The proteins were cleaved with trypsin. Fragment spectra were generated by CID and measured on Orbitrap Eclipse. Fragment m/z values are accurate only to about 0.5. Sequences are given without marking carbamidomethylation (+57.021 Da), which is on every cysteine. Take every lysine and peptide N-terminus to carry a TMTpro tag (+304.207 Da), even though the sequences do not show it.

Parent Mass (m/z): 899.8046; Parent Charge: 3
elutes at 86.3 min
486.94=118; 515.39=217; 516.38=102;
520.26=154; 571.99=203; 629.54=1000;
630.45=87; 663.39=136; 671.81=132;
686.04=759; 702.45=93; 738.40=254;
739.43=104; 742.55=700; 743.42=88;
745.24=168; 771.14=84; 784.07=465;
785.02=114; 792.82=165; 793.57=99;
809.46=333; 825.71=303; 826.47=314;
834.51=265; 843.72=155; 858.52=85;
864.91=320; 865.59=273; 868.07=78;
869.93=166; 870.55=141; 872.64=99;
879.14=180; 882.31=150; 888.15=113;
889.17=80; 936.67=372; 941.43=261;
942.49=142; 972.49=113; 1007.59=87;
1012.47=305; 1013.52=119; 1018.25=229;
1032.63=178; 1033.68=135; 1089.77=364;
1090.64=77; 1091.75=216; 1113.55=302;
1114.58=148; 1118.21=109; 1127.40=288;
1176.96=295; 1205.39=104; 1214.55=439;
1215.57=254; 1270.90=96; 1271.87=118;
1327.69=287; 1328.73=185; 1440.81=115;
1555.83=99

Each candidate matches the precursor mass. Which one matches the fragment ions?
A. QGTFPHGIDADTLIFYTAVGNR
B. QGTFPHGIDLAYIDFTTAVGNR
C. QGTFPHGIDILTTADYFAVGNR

Option C: QGTFPHGIDILTTADYFAVGNR.

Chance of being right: 99%
Assigned peaks: b9²⁺ = 629.54, b10²⁺ = 686.04, b11²⁺ = 742.55, b12-H2O²⁺ = 784.07, y11 = 1214.55, b15²⁺ = 936.67, y7 = 826.47, y9 = 1012.47, y10 = 1113.55, b18²⁺ = 1127.40, y12 = 1327.69, y8 = 941.43, b4 = 738.40, y11 13C = 1215.57, b16²⁺ = 1018.25, b7²⁺ = 515.39, b17²⁺ = 1091.75, b8²⁺ = 571.99, y12 13C = 1328.73, b14²⁺ = 879.14, b14-H2O²⁺ = 869.93, b12²⁺ = 792.82, b13²⁺ = 843.72, y10 13C = 1114.58, y8 13C = 942.49, y6 = 663.39, y9 13C = 1013.52, b6²⁺ = 486.94, y13 = 1440.81, b6 = 972.49, b18-H2O²⁺ = 1118.21, b20²⁺ = 1205.39, b4 13C = 739.43, y14 = 1555.83